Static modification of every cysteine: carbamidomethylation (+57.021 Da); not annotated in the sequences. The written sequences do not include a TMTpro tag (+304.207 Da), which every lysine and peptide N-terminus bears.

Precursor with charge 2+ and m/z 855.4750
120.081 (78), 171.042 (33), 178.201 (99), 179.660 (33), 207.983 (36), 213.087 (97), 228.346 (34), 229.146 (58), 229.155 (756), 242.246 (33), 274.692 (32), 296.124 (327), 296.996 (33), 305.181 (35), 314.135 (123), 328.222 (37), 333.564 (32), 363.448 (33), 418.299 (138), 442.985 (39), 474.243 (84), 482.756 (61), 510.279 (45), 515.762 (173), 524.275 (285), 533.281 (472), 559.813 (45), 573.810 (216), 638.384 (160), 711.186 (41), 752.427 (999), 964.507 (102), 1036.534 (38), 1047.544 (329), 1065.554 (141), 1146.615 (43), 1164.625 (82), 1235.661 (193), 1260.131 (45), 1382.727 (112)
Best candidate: IGYNPDTVAFVPI
Conf.: near certain, 99%
PTMs: only the fixed ones; Molecular formula: C75[13C]7H125N15[15N]2O22; Theoretical neutral mass: 1708.9361 Da; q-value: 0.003; Neutral mass: 1708.935 Da; Peptide ends: one end was not made by the enzyme
Peak labels: imm. F at 120.081; int. PD at 213.087; y2 at 229.155; int. PDT-H2O at 296.124; int. PDT at 314.135; y3 at 328.222; b1 at 418.299; b3 at 638.384; b4 at 752.427; b6 at 964.507; b7-H2O at 1047.544; b7 at 1065.554; b8-H2O at 1146.615; b8 at 1164.625; b9 at 1235.661; b10 at 1382.727

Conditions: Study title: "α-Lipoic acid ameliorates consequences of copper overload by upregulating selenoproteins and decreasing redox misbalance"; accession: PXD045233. The material is from Mus musculus. Cells lysed in RIPA buffer; proteins reduced, alkylated, TCA/acetone precipitated and digested; TMTpro labelling without fractionation; Orbitrap Fusion Lumos / Exploris 480 LC-MS/MS. Conditions of this sample: strain: 3T3-L1; material: preadipocytes; method: TMTpro labelling, no fractionation. Digest: trypsin. Fragmentation mode: HCD.